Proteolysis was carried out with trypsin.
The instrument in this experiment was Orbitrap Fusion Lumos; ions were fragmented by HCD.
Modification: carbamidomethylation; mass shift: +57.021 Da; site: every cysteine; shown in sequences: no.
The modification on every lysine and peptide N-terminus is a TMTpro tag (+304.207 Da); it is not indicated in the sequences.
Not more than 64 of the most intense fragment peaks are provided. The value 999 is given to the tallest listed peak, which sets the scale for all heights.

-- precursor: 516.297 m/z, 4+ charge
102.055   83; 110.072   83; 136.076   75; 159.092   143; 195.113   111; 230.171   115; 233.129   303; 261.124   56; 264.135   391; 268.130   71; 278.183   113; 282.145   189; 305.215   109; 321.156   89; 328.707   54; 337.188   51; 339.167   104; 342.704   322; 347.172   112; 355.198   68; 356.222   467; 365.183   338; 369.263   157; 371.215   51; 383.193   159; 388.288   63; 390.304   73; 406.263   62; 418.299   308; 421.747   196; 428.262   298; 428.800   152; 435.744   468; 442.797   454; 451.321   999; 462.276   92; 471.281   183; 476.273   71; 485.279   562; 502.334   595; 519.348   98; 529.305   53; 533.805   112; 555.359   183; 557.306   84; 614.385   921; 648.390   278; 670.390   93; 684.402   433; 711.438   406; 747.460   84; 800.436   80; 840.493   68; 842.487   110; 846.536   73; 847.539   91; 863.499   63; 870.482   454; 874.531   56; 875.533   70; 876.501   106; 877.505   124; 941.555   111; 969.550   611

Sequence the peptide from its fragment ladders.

Precursor: m/z 516.297; charge: 4+; neutral mass: 2061.159 Da.

Stepping through the y ions from the C-terminus, beginning from water plus a proton (19.018):
y1 451.321: +432.303 = K(+304.21)
y2 614.385: +163.064 = Y
y3 711.438: +97.053 = P
The whole peptide (MH+) lies 1350.73 above the last y ion, matching a gap, not read here

b ladder as read from the N-terminus, with a proton (1.007) as the base:
b1 418.299: +417.292 = L/I with the terminal +304.21
b2 555.359: +137.060 = H
b3 684.402: +129.043 = E
b4 870.482: +186.080 = W
b5 969.550: +99.068 = V

Between the cleavages of b 969.550 and y 711.438, by the precursor mass: 382.19 = a gap, not read here

Result: LHEWV<382.19>PYK, incomplete where a mass is shown. Any L could be I.

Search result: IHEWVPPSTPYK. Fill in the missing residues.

PPST accounts for the 382.19 gap (calc. 382.185).
Calculated mass 2061.154 Da; observed 2061.159 Da.

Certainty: very strong
Peaks accounted for: 451.321 y1+, 614.385 y2+, 711.438 y3+, 356.222 y3++, 418.299 b1+, 555.359 b2+, 278.183 b2++, 684.402 b3+, 342.704 b3++, 870.482 b4+, 435.744 b4++, 969.550 b5+, 485.279 b5++, 533.805 b6++, 476.273 b5-H2O++, 390.304 a1+, 842.487 a4+, 941.555 a5+, 195.113 PP internal, 233.129 PY-CO internal, 261.124 PY internal, 264.135 PPS-H2O internal, 282.145 PPS internal, 383.193 PPST internal, 102.055 imm. E, 110.072 imm. H, 136.076 imm. Y, 159.092 imm. W, 305.215 intact tag
Apparently also in the isolation window: TLEVEIEPGVR, charge 3, m/z 515.96; its peaks: 428.262 y4+, 519.348 b2+, 557.306 y5+, 648.390 b3+, 670.390 y6+, 747.460 b4+, 876.501 b5+